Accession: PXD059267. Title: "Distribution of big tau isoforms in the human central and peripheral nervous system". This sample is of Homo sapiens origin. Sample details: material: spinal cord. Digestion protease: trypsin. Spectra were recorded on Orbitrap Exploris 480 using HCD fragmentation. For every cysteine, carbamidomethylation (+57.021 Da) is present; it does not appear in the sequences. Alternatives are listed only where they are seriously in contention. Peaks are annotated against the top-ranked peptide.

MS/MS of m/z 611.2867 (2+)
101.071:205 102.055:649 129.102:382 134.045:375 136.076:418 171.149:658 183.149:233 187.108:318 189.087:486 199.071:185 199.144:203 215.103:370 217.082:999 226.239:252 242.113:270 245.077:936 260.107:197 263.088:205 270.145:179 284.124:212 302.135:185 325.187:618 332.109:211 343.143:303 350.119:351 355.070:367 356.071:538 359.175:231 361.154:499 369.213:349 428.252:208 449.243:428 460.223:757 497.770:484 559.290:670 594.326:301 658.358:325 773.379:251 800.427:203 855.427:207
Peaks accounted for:
- 134.045: y1
- 263.088: y2
- 350.119: y3
- 361.154: b3
- 460.223: b4
- 559.290: b5
- 658.358: b6
- 773.379: b7
- 245.077: y2-H2O
- 332.109: y3-H2O
- 343.143: b3-H2O
- 284.124: internal DVS-H2O
- 302.135: internal DVS
- 359.175: internal CVV
- 102.055: immonium E
Rank 1: VTCVVVDVSED
Confidence: 99%
Mods: only the fixed ones
Intensity explained: 40%
Backbone bonds with an ion: 8 of 10
Termini: one end was not made by the enzyme
Residues whose order the peaks leave open: V1-C3